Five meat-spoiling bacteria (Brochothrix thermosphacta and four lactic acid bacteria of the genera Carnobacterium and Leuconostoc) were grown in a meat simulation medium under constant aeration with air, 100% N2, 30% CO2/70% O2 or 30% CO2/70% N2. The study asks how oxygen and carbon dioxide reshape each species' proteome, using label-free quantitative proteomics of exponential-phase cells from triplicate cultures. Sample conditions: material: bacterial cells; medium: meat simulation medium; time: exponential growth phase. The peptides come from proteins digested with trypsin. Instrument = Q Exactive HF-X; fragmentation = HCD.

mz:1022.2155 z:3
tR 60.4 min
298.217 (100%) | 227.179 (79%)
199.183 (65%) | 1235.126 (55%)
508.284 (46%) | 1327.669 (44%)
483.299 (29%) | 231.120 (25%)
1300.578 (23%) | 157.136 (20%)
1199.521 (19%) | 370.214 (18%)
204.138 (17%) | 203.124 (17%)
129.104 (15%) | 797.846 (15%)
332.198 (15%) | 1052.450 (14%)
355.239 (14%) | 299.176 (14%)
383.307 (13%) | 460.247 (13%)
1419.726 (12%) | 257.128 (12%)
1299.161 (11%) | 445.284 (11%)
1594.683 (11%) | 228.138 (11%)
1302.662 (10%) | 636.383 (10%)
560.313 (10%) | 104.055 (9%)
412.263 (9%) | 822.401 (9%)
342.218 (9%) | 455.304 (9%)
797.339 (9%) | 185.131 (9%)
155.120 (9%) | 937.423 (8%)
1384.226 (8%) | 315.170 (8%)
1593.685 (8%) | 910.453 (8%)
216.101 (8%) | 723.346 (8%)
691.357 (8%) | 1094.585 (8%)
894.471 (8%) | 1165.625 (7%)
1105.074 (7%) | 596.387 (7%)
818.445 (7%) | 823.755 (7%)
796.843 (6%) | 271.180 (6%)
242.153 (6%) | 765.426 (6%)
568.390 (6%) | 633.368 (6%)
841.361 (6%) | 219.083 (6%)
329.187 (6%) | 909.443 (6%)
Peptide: LIAIGGAPYSTLAEYLEHASIEEKPYTK
Match confidence: 90%
Modifications: none
Theoretical neutral mass: 3063.5805 Da
Matched intensity: 57%
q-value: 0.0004
Organism: Carnobacterium divergens
Neutral mass: 3063.625 Da
Stretches of unproven order: G6-A7, P8-Y9, S10-H18, S20-I21, P25-K28
What each peak is: y1-18 at 129.10, internal IA-28 at 157.14, internal IA at 185.13, a2 at 199.18, b2 at 227.18, internal IGG at 228.14, internal AIG at 242.15, b3 at 298.22, internal AIGG at 299.18, internal IAIG at 355.24, y4 at 508.28, a7 at 568.39, b7 at 596.39, y5 at 636.38, y6 at 765.43, y7 at 894.47, y15-17(2+) at 910.45, y9 at 1094.59, y19(2+) at 1105.07, y10 at 1165.63, y21(2+) at 1235.13, y23(2+) at 1299.16, y24(2+) at 1327.67, y25(2+) at 1384.23, y26(2+) at 1419.73
Probable second peptide in the scan: YKDILNAMGNNMATNLTFDDMMDIQGK (3+), giving y2 at 204.14, y3 at 332.20, y4 at 445.28, y5 at 560.31, b5 at 633.37, y6 at 691.36, y7 at 822.40, y8 at 937.42, y9 at 1052.45, y10 at 1199.52, y11 at 1300.58